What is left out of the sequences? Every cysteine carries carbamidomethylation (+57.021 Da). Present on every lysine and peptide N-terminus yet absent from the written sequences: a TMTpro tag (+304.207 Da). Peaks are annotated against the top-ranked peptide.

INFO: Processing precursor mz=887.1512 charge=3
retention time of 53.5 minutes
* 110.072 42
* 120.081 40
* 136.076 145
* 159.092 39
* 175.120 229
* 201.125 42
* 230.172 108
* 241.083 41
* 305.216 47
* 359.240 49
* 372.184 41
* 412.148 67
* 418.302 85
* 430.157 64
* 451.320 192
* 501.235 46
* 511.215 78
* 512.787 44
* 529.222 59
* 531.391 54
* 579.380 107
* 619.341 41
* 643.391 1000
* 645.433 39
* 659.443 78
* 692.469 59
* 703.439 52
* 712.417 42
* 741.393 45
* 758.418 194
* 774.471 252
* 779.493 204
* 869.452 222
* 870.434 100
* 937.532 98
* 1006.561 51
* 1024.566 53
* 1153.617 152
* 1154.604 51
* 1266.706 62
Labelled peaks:
451.320 y1
579.380 y2
692.469 y3
779.493 y4
418.302 b1
531.391 b2
659.443 b3
774.471 b4
937.532 b5
1024.566 b6
1153.617 b7
1266.706 b8
1006.561 b6-H2O
136.076 imm Y
305.216 cleaved tag
Suggested sequence: LLQDYSELEEENISLQK (prob. 99%)
Theoretical neutral mass: 2658.4249 Da; Explained intensity: 37%; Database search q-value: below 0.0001; Protein's organism: Mus musculus; Residues whose order the peaks leave open: E9-I13

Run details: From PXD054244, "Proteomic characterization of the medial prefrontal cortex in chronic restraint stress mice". Source species: Mus musculus. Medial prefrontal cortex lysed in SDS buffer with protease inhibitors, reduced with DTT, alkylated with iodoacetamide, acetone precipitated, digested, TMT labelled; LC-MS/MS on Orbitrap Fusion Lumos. Conditions of this sample: material: medial prefrontal cortex. The proteins were cleaved with trypsin. Tandem mass spectra were obtained on Orbitrap Fusion Lumos.